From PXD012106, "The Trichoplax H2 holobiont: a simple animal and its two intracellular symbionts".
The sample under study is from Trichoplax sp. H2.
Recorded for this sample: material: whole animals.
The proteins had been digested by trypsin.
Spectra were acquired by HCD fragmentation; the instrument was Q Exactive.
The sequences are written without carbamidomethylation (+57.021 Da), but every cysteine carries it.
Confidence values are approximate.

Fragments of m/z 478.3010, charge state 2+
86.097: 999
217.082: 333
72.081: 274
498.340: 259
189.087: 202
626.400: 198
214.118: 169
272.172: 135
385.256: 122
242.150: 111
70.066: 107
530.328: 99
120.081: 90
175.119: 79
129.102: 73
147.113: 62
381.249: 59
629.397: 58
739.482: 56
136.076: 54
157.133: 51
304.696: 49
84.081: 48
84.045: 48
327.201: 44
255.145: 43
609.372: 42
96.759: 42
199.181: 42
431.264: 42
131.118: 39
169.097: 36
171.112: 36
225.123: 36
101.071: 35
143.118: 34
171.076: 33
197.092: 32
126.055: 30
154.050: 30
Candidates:
1. VNLVVGNLK (99%)
Modified residues: none
Chemical formula: C43H78N12O12
Calculated mass: 954.5862 Da
Explained intensity: 44%
Protein: Nidogen-1 (TRIADDRAFT_57765, B3S0C6)
Location: 997-1005
Order not shown by the fragments: V1-N2, G6-L8
Peak identities: immonium L/I = 86.097, immonium V = 72.081, b2 = 214.118, y5 = 530.328, y1-H2O = 129.102, y1 = 147.113, y6 = 629.397, immonium K-NH3 = 84.081, b3 = 327.201, y4 = 431.264, b2-NH3 = 197.092
Another precursor seems to contribute: SEIQILPR, charge 2, m/z 478.28; its peaks: y1 = 175.119, b2 = 217.082, y2 = 272.172, y3 = 385.256, y4 = 498.340, y5 = 626.400, y6 = 739.482